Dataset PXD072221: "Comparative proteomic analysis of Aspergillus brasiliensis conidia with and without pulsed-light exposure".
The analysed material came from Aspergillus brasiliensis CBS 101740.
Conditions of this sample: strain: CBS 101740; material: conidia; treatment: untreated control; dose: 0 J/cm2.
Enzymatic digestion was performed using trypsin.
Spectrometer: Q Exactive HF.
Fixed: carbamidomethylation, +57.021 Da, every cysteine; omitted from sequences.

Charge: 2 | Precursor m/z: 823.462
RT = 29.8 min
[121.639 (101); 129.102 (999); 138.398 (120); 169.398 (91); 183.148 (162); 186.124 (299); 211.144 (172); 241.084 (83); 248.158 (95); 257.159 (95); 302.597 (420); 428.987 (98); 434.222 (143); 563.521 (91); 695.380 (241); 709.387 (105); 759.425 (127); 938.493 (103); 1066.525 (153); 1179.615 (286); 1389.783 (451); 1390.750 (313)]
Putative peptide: AGKPIIEVEFKGETK (99%)
Monoisotopic mass: 1644.9087 Da; Intensity explained: 47%; Backbone bonds with an ion: 7 of 14; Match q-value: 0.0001; Source protein: Endoplasmic reticulum chaperone BIP (ASPBRDRAFT_54786, A0A1L9UND1); Taxon: Aspergillus brasiliensis; Precursor neutral mass: 1644.909 Da
Peak identities:
m/z 129.102: y1-H2O+
m/z 248.158: y2+
m/z 257.159: b3+
m/z 434.222: y4+
m/z 695.380: y12++
m/z 709.387: y6+
m/z 759.425: y13++
m/z 1066.525: y9+
m/z 1179.615: y10+